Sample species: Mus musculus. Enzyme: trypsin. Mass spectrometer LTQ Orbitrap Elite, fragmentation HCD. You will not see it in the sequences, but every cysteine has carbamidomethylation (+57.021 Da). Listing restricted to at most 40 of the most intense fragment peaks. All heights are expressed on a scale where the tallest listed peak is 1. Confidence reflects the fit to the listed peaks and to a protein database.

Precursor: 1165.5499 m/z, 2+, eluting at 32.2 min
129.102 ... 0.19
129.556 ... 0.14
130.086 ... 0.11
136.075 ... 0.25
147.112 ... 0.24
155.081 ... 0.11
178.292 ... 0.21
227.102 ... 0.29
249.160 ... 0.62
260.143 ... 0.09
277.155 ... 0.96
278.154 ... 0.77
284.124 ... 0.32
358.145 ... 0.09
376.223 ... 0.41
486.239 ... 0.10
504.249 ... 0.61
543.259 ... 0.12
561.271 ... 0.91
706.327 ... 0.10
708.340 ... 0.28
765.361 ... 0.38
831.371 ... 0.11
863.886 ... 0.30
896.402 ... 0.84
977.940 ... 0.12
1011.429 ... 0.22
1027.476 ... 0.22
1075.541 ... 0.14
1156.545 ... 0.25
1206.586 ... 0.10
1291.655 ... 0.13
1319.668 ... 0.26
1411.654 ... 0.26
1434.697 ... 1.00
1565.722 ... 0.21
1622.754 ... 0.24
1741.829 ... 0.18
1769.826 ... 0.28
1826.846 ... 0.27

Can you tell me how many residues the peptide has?
Number of residues: 20.

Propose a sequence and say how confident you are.
YLVLDEADRMLDMGFGPEMK (99%)

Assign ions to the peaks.
129.10 = y1-H2O, 130.09 = y1-NH3, 136.08 = imm Y, 147.11 = y1, 155.08 = int(GP), 227.10 = int(PE), 249.16 = a2, 260.14 = y2-H2O, 277.16 = b2, 278.15 = y2, 284.12 = int(GPE), 358.15 = int(PEM), 376.22 = b3, 486.24 = y4-H2O, 504.25 = y4, 543.26 = y5-H2O, 561.27 = y5, 706.33 = y12++, 708.34 = y6, 765.36 = y7, 863.89 = y15++, 896.40 = y8, 977.94 = y17++, 1011.43 = y9, 1027.48 = y18++, 1075.54 = b9, 1156.55 = precursor-H2O++, 1206.59 = b10, 1319.67 = b11, 1411.65 = y12, 1434.70 = b12, 1565.72 = b13, 1622.75 = b14, 1741.83 = a15, 1769.83 = b15, 1826.85 = b16